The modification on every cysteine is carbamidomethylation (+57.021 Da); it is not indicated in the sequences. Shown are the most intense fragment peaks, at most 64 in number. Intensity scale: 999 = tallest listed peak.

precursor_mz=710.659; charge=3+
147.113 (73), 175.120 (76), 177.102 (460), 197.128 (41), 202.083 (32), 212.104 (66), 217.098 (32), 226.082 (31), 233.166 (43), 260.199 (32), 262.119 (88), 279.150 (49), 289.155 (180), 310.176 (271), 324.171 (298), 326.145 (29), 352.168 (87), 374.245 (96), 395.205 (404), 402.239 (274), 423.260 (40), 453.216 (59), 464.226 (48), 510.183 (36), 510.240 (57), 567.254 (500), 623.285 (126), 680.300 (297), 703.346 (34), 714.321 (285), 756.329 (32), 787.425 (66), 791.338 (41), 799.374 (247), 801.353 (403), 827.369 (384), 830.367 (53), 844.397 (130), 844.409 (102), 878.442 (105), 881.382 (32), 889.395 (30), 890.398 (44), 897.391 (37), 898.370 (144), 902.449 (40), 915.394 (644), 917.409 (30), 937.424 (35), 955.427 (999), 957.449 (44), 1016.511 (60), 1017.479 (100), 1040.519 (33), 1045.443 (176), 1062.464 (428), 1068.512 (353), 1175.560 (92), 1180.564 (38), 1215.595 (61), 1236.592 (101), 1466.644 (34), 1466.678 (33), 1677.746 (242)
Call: AADHDLGFQIFNSFGN[+0.9840]GYR
ID confidence: confident, 99%
Explained intensity: 61%
Bond coverage: 11 of 18
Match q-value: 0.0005
From protein: Unsaturated chondroitin disaccharide hydrolase (SAMN05444388_105152, A0A1M5NWK1)
Location: 132-150
Taxon: Flavobacterium johnsoniae
Precursor neutral mass: 2128.955 Da
Stretches of unproven order: A1-L6, G15-N16, G17-Y18
Assignments: y1 = 175.120 | y3 = 395.205 | y5 = 567.254 | y6 = 714.321 | y7 = 801.353 | y8 = 915.394 | y9 = 1062.464 | y10 = 1175.560 | b6 = 623.285 | b7 = 680.300 | b8 = 827.369 | b9 = 955.427 | b10 = 1068.512 | y8-H2O = 897.391 | y8-NH3 = 898.370 | y9-NH3 = 1045.443 | b9-H2O = 937.424 | a8 = 799.374 | a10 = 1040.519 | int NS = 202.083 | int FN = 262.119

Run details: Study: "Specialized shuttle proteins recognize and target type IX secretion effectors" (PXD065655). The sample was prepared from Flavobacterium johnsoniae. Experimental condition: strain: CJ1827 (streptomycin-resistant derivative of ATCC 17061); material: cell lysate; medium: Casitone Yeast Extract (CYE); extract: anti-GFP co-immunoprecipitation after DSSO cross-linking. Digestion was done with trypsin. The measurements were made on Q Exactive Plus. Peaks come from MaxQuant's processed lists, in which most multiply charged fragments are given as 1+.